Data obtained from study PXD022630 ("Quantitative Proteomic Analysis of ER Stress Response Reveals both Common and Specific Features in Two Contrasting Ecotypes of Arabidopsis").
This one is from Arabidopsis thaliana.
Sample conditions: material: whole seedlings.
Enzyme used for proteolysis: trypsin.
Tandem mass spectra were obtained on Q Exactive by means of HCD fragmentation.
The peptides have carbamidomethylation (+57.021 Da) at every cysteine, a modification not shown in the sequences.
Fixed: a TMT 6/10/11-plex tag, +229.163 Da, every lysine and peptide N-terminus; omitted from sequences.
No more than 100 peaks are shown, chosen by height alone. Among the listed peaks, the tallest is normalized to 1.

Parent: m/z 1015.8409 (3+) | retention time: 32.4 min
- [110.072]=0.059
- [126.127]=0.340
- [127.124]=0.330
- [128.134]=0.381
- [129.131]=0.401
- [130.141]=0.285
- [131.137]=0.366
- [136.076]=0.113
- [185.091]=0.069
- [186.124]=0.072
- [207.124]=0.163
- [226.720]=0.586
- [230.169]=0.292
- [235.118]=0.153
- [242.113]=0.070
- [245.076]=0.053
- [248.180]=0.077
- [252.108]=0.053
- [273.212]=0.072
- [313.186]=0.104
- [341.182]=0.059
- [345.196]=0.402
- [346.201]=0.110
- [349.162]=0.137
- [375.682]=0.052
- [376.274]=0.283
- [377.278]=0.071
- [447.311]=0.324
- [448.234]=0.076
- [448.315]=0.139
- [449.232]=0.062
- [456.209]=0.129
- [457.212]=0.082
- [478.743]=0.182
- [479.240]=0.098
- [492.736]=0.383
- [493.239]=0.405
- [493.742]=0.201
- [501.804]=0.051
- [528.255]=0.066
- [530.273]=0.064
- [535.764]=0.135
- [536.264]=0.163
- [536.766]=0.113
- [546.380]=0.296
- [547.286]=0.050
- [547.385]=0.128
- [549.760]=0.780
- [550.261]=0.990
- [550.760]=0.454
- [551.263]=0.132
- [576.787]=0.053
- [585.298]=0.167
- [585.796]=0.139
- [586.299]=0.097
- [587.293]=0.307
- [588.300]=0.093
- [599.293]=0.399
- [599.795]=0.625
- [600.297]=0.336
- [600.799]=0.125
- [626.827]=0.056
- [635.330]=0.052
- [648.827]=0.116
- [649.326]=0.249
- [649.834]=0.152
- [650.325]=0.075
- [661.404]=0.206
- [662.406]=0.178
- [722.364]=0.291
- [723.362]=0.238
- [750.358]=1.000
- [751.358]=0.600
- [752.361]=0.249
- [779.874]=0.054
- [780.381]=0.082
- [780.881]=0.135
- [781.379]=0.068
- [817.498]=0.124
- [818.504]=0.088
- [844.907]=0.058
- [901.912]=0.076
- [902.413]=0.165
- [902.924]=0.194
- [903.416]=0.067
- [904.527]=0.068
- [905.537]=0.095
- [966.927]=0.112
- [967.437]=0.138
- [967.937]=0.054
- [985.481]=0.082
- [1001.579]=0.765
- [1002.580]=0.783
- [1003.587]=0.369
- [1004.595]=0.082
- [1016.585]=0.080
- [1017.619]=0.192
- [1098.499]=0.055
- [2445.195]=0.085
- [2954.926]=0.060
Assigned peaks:
| m/z | ion |
|---|---|
| 376.27 | y_1 +K |
| 447.31 | y_2 +A |
| 546.38 | y_3 +V |
| 661.40 | y_4 +D |
| 817.50 | y_6 +GV |
| 904.53 | y_7 +S |
| 1001.58 | y_8 +P |
| 345.20 | b_1 +N[+0.9840] |
| 530.27 | b_3 +NA |
| 587.29 | b_4 +G |
| 750.36 | b_5 +Y |
| 492.74 | b_7²⁺ +PH |
| 1098.50 | b_8 +N |
| 549.76 | b_8²⁺ |
| 599.29 | b_9²⁺ +V |
| 648.83 | b_10²⁺ +V |
| 722.36 | b_11²⁺ +F |
| 779.87 | b_12²⁺ +D |
| 901.91 | b_14²⁺ +ED |
| 185.09 | internal PS |
| 207.12 | internal PH-CO |
| 235.12 | internal PH |
| 242.11 | internal PSG |
| 245.08 | internal DE |
| 252.11 | internal HN |
| 313.19 | internal NVV |
| 341.18 | internal PSGV |
| 349.16 | internal PHN |
| 448.23 | internal PHNV |
| 456.21 | internal PSGVD |
| 110.07 | immonium H |
| 136.08 | immonium Y |
| 230.17 | cleaved tag |
| 126.13 | reporter ion |
| 127.12 | reporter ion |
| 128.13 | reporter ion |
| 129.13 | reporter ion |
| 130.14 | reporter ion |
| 131.14 | reporter ion |
| 346.20 | b_1 13C |
| 377.28 | y_1 13C |
| 448.32 | y_2 13C |
| 457.21 | internal PSGVD 13C |
| 493.24 | b_7²⁺ 13C |
| 493.74 | b_7²⁺ 13C2 |
| 547.39 | y_3 13C |
| 550.26 | b_8²⁺ 13C |
| 550.76 | b_8²⁺ 13C2 |
| 551.26 | b_8²⁺ 13C3 |
| 588.30 | b_4 13C |
| 662.41 | y_4 13C |
| 751.36 | b_5 13C |
| 752.36 | b_5 13C2 |
| 780.38 | b_12²⁺ 13C |
| 780.88 | b_12²⁺ 13C2 |
| 781.38 | b_12²⁺ 13C3 |
| 818.50 | y_6 13C |
| 1002.58 | y_8 13C |
| 1003.59 | y_8 13C2 |
| 1004.60 | y_8 13C3 |
Match: N[+0.9840]NAGYPHNVVFDEDEIPSGVDVAK
Probability: 95%
Mods: deamidation on N1
Elemental formula: C129[13C]8H207N31[15N]2O45
Theoretical neutral mass: 3044.5133 Da
Precursor error: -4.1 ppm
Intensity explained: 73%
Backbone bonds with an ion: 18 of 23
Protein's organism: Arabidopsis thaliana
Order taken from the database: N2-A3, P6-H7, E13-D14, E15-I16, G19-V20